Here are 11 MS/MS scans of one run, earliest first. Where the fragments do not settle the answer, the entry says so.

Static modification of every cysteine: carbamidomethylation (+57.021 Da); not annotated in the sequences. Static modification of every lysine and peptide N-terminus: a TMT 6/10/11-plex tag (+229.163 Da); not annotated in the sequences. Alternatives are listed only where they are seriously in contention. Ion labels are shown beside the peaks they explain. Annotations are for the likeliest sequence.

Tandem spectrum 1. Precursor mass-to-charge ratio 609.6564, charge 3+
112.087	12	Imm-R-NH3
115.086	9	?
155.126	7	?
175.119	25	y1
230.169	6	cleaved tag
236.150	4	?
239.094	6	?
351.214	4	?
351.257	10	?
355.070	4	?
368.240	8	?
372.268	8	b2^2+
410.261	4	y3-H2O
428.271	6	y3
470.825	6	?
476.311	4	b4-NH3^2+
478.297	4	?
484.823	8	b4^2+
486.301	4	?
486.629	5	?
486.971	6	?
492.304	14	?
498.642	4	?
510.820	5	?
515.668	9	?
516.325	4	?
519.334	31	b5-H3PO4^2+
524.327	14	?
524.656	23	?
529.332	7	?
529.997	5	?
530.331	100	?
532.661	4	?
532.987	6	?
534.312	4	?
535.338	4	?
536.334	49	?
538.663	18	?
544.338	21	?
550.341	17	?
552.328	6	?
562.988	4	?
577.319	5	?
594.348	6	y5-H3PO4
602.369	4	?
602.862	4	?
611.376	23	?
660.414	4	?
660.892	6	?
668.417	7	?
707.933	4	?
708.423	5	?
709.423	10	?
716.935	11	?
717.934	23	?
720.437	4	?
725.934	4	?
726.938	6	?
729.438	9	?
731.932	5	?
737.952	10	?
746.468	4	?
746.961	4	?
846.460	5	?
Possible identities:
  KRPQS(+79.97)PS(+79.97)PRR (more likely than not)

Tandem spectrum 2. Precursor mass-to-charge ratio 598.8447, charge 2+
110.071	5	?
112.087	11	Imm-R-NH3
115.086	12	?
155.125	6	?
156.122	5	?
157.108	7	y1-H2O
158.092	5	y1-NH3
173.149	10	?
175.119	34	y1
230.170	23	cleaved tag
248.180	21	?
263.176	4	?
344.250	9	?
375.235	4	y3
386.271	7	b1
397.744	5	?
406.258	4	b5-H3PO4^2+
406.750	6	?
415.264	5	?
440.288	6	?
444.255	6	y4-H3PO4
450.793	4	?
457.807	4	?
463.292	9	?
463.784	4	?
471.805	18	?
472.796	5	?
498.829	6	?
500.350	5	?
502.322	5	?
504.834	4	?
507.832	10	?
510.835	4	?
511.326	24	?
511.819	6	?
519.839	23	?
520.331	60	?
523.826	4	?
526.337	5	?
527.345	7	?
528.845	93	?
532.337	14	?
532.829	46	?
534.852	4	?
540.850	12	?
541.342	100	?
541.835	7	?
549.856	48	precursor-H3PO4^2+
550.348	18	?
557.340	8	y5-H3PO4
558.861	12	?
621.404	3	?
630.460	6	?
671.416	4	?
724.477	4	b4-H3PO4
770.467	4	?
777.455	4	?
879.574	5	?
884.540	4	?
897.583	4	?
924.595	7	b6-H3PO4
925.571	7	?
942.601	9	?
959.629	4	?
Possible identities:
  RRLS(+79.97)SLR (highly likely)
Modifications: phosphorylation on S4
Chemical formula: C44[13C]4H91N17[15N]O15P
Calculated monoisotopic mass: 1195.6753 Da
Error: -0.4 ppm

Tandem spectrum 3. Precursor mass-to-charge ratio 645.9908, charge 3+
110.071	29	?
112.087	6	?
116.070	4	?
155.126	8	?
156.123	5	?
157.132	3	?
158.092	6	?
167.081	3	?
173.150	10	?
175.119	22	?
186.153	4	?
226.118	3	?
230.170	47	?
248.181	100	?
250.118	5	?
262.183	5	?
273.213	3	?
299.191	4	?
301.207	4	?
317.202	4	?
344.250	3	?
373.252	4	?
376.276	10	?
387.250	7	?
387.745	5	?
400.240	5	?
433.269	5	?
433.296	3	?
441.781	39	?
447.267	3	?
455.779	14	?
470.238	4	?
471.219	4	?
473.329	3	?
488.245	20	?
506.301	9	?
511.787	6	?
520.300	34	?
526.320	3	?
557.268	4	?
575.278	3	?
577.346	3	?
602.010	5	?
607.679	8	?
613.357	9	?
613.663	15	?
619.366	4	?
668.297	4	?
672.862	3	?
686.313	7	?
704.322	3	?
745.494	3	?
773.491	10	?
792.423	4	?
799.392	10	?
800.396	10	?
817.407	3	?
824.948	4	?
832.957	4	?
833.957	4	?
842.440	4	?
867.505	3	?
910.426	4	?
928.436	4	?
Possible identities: unidentified

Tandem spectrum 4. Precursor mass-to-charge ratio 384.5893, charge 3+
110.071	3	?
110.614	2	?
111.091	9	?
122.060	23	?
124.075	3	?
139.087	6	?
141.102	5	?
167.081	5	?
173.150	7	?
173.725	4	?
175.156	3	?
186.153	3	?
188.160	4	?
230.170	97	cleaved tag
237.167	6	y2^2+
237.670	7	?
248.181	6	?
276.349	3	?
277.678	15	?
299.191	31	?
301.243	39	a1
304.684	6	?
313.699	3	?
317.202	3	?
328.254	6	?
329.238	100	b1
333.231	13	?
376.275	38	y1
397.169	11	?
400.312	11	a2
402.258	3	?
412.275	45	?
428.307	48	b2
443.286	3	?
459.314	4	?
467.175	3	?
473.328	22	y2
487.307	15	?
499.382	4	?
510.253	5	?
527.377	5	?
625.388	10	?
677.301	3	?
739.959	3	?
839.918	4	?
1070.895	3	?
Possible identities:
  VVPGPPK (less likely)

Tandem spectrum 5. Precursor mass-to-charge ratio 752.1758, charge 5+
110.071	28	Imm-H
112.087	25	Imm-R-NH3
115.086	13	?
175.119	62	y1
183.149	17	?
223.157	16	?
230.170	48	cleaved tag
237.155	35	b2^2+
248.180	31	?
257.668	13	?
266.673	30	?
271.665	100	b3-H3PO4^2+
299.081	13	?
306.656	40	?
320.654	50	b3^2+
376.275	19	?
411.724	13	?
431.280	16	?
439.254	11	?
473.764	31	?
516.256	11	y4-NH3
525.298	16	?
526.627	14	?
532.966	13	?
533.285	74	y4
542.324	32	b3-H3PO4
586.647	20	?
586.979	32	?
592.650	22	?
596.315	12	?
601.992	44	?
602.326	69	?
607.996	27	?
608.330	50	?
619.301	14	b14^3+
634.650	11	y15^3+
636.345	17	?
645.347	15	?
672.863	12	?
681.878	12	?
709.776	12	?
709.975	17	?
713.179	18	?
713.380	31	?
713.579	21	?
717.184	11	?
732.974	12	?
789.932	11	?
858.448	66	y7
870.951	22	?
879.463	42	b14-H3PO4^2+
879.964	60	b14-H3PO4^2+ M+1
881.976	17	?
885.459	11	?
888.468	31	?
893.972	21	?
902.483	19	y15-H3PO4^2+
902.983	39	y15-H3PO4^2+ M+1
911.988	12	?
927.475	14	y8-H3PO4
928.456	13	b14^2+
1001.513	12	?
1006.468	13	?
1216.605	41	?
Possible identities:
  SRS(+79.97)PITTNHRPSPDPEQRPLRS(+79.97)PLDNMIR (highly likely)
Modifications: phosphorylation on S3 and phosphorylation on S22
Chemical formula: C149[13C]4H257N50[15N]O53P2S
Calculated monoisotopic mass: 3755.8283 Da
Error: +3.8 ppm

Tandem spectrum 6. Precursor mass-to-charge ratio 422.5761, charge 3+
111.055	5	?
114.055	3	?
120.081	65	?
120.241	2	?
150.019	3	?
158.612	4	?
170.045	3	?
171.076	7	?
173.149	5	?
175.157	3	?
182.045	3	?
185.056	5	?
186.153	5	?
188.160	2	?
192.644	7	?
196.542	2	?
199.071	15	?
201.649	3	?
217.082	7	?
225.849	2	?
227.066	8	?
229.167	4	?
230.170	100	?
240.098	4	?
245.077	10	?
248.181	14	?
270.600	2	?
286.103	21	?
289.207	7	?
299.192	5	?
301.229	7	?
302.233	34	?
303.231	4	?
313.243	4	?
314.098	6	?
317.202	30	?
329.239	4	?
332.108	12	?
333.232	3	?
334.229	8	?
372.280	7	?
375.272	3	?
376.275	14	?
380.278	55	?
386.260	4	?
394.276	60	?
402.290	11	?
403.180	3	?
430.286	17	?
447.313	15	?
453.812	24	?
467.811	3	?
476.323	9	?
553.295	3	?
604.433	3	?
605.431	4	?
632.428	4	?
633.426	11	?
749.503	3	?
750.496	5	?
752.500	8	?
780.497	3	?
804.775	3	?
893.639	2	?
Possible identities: no peptide assigned

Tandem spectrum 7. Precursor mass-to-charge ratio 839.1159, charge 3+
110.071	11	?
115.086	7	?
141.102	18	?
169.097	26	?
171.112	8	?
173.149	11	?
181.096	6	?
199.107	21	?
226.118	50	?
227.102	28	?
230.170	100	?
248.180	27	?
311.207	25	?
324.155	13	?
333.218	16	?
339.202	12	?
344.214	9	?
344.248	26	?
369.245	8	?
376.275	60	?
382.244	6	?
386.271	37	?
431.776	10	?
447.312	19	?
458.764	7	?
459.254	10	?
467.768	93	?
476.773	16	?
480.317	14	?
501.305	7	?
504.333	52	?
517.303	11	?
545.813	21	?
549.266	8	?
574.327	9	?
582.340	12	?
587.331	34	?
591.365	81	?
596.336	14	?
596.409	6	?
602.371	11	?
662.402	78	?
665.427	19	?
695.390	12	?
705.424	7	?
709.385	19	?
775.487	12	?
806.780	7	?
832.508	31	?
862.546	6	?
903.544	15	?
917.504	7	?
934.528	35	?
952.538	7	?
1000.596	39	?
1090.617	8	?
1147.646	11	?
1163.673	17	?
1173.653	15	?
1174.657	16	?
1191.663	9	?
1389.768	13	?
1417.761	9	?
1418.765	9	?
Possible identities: unidentified

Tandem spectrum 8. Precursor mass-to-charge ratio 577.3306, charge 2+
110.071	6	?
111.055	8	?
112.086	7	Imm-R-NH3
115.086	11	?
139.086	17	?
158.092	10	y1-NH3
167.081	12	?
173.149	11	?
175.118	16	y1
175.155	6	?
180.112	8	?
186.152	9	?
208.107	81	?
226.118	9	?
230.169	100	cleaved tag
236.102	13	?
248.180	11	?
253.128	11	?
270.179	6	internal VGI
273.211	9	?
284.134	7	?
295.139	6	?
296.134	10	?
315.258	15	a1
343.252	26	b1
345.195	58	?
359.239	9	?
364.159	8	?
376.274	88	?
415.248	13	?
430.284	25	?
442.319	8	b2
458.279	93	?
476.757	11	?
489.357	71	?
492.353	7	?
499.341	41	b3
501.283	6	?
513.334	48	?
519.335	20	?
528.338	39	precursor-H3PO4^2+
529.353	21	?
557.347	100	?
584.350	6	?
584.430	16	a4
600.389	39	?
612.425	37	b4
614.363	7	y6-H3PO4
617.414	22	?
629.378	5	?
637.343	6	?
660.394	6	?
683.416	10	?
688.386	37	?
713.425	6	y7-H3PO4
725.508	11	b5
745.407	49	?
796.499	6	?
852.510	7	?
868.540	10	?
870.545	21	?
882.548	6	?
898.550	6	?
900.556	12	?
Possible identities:
  LVGIISS(+79.97)R (about even)
  LVGIIS(+79.97)SR (less likely)
The peaks do not settle the modification site.

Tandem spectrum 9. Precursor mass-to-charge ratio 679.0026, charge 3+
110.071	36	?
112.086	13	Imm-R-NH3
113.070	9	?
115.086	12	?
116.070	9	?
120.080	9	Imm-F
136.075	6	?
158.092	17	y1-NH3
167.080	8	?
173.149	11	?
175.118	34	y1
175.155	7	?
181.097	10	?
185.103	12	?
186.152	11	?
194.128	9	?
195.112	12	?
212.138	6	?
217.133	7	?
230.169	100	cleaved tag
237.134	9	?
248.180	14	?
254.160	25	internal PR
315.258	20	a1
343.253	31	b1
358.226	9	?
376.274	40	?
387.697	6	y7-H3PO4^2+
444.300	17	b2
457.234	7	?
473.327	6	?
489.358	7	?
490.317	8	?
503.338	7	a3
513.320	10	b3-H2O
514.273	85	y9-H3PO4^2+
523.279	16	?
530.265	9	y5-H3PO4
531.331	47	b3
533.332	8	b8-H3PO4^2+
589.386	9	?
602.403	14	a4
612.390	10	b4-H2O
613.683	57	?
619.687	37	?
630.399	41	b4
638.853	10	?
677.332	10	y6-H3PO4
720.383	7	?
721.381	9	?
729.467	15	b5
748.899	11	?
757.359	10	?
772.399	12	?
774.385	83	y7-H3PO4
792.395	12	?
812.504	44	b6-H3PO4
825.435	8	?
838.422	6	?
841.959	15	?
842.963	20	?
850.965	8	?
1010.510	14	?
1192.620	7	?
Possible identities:
  LTSVVT(+79.97)PRPFGSQT(+79.97)R (about even)
  LTSVVT(+79.97)PRPFGS(+79.97)QTR (about even)
The peaks do not settle the modification site.

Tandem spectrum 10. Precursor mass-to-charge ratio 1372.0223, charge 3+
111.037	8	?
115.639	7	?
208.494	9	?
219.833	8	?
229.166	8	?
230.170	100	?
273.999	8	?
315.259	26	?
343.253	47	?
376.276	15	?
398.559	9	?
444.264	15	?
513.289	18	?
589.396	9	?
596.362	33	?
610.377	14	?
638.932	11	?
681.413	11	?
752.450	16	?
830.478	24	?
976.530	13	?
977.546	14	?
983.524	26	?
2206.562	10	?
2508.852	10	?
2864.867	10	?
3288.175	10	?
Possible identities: unassigned

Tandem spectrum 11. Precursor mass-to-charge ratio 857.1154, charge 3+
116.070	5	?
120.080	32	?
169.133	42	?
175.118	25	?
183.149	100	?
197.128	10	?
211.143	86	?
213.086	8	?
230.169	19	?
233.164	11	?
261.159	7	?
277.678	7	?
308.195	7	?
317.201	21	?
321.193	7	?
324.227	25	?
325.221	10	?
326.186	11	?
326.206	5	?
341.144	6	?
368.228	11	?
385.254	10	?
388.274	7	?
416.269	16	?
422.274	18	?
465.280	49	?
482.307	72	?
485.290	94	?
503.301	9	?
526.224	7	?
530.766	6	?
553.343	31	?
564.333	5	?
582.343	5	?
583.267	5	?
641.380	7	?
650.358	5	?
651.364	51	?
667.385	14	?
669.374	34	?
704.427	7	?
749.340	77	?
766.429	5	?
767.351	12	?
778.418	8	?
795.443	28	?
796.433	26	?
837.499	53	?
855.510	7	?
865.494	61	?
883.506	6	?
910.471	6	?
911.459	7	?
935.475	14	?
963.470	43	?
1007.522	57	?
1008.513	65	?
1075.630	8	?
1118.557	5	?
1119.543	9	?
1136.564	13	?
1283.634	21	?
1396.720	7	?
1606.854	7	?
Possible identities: unknown

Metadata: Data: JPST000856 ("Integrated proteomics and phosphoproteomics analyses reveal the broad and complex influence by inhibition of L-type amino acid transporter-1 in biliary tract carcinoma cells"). Sample from Homo sapiens. Four biliary tract cancer cell lines were treated with the LAT1-specific inhibitor JPH203 to examine changes in protein expression and phosphorylation signalling. Treated and control samples of each cell line were labelled with tandem mass tags and analysed as whole proteome and as IMAC-enriched phosphoproteome, each labelled set split into several fractions. Recorded for this sample: strain: HuCCT1; material: biliary tract cancer cells; extract: IMAC phosphopeptide enrichment. Protein digestion was performed with trypsin. Spectra from Q Exactive.